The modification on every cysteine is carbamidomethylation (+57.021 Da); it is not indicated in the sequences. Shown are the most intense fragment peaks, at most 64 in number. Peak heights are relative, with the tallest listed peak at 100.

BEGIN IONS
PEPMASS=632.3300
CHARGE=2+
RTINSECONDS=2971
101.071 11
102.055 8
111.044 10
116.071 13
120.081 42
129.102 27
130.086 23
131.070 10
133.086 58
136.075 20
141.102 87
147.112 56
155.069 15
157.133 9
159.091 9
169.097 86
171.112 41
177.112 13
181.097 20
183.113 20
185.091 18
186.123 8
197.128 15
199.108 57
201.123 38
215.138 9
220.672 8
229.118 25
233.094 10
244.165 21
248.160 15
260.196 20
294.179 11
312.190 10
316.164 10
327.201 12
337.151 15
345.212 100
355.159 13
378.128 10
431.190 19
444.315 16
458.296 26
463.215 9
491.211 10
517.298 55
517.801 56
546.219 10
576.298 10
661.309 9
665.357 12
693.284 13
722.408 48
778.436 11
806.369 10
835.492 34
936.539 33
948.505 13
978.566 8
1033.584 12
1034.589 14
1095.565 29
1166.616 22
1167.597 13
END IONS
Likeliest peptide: PAFDDFILPTK 90%
Calculated mass: 1262.6547 Da; Precursor error: -7.3 ppm; Share of listed intensity explained: 43%; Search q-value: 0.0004; Protein: Uridine kinase-like protein 4 (UKL4, O65583)
Peak annotations:
m/z 147.112: y1
m/z 248.160: y2
m/z 345.212: y3
m/z 458.296: y4
m/z 948.505: y8
m/z 1095.565: y9
m/z 1166.616: y10
m/z 169.097: b2
m/z 316.164: b3
m/z 431.190: b4
m/z 546.219: b5
m/z 693.284: b6
m/z 806.369: b7
m/z 129.102: y1-H2O
m/z 130.086: y1-NH3
m/z 327.201: y3-H2O
m/z 141.102: a2
m/z 294.179: internal LPT-H2O
m/z 312.190: internal LPT
m/z 378.128: internal FDD
m/z 491.211: internal DDFI
m/z 120.081: immonium F

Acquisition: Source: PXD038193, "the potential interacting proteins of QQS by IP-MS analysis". Sample species: Arabidopsis thaliana. Cleaved with trypsin. Fragment spectra were generated by HCD and measured on LTQ.